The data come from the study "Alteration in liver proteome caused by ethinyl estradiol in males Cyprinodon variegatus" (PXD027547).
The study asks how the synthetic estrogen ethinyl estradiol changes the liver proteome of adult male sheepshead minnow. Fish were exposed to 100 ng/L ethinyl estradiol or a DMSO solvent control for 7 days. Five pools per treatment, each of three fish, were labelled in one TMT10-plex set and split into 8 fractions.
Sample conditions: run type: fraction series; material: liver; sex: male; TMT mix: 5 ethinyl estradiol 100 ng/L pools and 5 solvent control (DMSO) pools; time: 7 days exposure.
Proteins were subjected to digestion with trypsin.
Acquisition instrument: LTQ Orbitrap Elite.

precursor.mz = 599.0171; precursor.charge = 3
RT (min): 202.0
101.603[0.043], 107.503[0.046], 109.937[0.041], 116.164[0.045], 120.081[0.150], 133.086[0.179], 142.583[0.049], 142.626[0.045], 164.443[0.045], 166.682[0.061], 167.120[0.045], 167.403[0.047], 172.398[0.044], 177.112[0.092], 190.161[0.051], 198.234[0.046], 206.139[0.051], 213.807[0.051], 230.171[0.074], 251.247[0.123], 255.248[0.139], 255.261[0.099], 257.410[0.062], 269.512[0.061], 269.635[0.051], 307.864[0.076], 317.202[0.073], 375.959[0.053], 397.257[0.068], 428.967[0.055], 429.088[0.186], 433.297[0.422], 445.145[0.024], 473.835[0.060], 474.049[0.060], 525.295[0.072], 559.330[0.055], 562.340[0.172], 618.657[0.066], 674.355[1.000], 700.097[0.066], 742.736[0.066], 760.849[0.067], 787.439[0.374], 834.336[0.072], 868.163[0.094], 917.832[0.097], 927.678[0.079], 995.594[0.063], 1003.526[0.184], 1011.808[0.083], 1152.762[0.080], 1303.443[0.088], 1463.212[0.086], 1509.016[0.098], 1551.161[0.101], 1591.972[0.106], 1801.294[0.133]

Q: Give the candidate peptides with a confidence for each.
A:
1. (tmt)-SLEDIFSVLEGK(tmt) (95%)

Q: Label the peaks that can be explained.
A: 120.081 imm(F), 230.171 tag ion, 317.202 b1, 433.297 y2, 559.330 b3, 562.340 y3, 674.355 b4, 787.439 b5, 1003.526 b7-18

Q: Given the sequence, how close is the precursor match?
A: Error in ppm: +6.3 (calculated m/z 599.0133).

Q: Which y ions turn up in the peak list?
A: y2 and y3.